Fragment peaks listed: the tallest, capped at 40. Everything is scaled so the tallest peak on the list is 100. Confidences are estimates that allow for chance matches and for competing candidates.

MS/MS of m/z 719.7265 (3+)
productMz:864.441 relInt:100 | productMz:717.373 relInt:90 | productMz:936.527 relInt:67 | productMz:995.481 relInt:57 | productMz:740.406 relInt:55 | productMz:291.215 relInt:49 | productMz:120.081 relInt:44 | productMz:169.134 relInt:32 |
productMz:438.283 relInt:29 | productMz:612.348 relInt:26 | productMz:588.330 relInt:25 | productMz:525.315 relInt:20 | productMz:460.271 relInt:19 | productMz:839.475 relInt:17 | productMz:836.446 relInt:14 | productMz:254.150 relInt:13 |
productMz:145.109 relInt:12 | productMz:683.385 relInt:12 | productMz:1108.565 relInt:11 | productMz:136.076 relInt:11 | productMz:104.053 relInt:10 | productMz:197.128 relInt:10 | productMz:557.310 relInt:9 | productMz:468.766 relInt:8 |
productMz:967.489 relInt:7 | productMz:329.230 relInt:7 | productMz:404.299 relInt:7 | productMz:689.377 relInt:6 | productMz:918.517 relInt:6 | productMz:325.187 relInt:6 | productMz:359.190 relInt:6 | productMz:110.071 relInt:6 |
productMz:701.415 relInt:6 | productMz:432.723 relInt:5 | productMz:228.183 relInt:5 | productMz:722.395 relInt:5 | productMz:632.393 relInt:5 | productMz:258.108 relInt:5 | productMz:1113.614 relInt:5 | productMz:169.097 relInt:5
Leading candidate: [iTRAQ4plex]-LAMQEFMILPVGASSFK[iTRAQ4plex], high, 99%
Modifications: an iTRAQ 4-plex tag on the N-terminus and an iTRAQ 4-plex tag on K17
Monoisotopic mass: 2156.1617 Da
Error: -1.9 ppm
Matched intensity: 92%
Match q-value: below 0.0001
Measured neutral mass: 2156.158 Da
Residues the ladder does not order: L1-A2
Peak identities:
productMz:864.441 relInt:100 ann:b6 | productMz:717.373 relInt:90 ann:b5 | productMz:936.527 relInt:67 ann:y8 | productMz:995.481 relInt:57 ann:b7 | productMz:740.406 relInt:55 ann:y6 | productMz:291.215 relInt:49 ann:y1 | productMz:120.081 relInt:44 ann:immonium F | productMz:169.134 relInt:32 ann:int(PV-CO) |
productMz:438.283 relInt:29 ann:y2 | productMz:612.348 relInt:26 ann:y4 | productMz:588.330 relInt:25 ann:b4 | productMz:525.315 relInt:20 ann:y3 | productMz:460.271 relInt:19 ann:b3 | productMz:839.475 relInt:17 ann:y7 | productMz:836.446 relInt:14 ann:a6 | productMz:254.150 relInt:13 ann:int(PVG) |
productMz:145.109 relInt:12 ann:tag ion | productMz:683.385 relInt:12 ann:y5 | productMz:1108.565 relInt:11 ann:b8 | productMz:136.076 relInt:11 ann:unassigned | productMz:104.053 relInt:10 ann:immonium M | productMz:197.128 relInt:10 ann:int(PV) | productMz:557.310 relInt:9 ann:unassigned | productMz:468.766 relInt:8 ann:y8++ |
productMz:967.489 relInt:7 ann:a7 | productMz:329.230 relInt:7 ann:b2 | productMz:404.299 relInt:7 ann:unassigned | productMz:689.377 relInt:6 ann:a5 | productMz:918.517 relInt:6 ann:y8-H2O | productMz:325.187 relInt:6 ann:int(PVGA) | productMz:359.190 relInt:6 ann:unassigned | productMz:110.071 relInt:6 ann:unassigned |
productMz:701.415 relInt:6 ann:unassigned | productMz:432.723 relInt:5 ann:unassigned | productMz:228.183 relInt:5 ann:unassigned | productMz:722.395 relInt:5 ann:y6-H2O | productMz:632.393 relInt:5 ann:unassigned | productMz:258.108 relInt:5 ann:int(QE) | productMz:1113.614 relInt:5 ann:unassigned | productMz:169.097 relInt:5 ann:unassigned

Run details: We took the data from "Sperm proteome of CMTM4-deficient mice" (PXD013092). This sample is of Mus musculus origin. Recorded for this sample: material: sperm; itraq mix: Cmtm4 knockout and wild type. Proteolysis was carried out with trypsin. Instrument: Q Exactive.